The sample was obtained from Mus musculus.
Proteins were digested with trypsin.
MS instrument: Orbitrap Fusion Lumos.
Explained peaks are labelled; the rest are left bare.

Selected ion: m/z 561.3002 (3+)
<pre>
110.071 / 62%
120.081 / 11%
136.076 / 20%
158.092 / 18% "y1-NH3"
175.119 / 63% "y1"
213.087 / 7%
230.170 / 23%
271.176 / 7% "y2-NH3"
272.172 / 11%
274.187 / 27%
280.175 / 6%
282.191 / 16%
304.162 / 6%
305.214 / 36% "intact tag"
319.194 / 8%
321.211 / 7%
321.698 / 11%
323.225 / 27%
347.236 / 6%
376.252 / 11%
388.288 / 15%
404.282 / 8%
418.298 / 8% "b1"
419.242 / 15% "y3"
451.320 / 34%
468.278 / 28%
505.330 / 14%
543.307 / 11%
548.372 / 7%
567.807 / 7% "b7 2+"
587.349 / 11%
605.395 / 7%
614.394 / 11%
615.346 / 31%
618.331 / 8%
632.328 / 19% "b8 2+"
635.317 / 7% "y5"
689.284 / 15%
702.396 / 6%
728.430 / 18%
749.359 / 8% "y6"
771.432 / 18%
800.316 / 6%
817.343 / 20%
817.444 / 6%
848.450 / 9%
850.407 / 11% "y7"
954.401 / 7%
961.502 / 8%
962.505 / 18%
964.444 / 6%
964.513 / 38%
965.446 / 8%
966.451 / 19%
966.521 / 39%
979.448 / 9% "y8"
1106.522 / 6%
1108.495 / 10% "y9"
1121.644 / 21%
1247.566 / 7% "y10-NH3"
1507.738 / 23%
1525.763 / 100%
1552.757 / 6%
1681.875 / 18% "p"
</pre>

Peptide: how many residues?
The peptide has 11 residues.

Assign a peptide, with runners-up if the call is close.
(+304.21)-LREETNSEMLR (0.99)

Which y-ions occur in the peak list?
y1, y3, y5, y6, y7, y8 and y9.